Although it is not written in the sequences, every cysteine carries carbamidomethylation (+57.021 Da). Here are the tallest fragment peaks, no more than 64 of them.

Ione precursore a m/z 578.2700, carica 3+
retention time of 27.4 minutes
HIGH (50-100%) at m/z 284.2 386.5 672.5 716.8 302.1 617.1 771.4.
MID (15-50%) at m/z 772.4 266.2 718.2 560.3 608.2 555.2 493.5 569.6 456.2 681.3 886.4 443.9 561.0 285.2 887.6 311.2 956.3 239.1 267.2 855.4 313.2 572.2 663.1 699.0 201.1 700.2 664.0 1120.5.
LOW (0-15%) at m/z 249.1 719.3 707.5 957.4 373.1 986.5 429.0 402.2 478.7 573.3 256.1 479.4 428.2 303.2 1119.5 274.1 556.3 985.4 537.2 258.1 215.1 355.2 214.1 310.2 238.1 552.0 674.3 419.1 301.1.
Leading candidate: DGEAQLYTHYVGDHK
ID confidence: 99%
Modified residues: none
Molecular formula: C76H109N21O26
Theoretical neutral mass: 1731.7853 Da
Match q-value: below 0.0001
From protein: Plipastatin synthase subunit E (ppsE, O31827)
Order taken from the database: D1-E3, G12-D13, H14-K15
Peak identities: y2 = 284.2 | y12²⁺ = 716.8 | b3 = 302.1 | y10²⁺ = 617.1 | y2-H2O = 266.2 | y6 = 718.2 | y9²⁺ = 560.3 | y5 = 555.2 | y4 = 456.2 | y8 = 956.3 | y7 = 855.4 | parent-H2O³⁺ = 572.2 | y6-H2O = 700.2 | y6 M+1 = 719.3 | y8 M+1 = 957.4 | b4 = 373.1 | y8²⁺ = 478.7 | y7²⁺ = 428.2 | y9 = 1119.5 | a3 = 274.1 | y5 M+1 = 556.3 | y5-H2O = 537.2

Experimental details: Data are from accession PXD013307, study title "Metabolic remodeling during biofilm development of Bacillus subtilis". Sample species: Bacillus subtilis subsp. subtilis NCIB 3610 = ATCC 6051 = DSM 10. Experimental condition: strain: NCIB 3610; material: pellicle biofilm cells; time: 32 h. The proteins were cleaved with trypsin. How were the ions fragmented? By HCD. Low-resolution MS/MS; allow 0.5 m/z on fragment masses.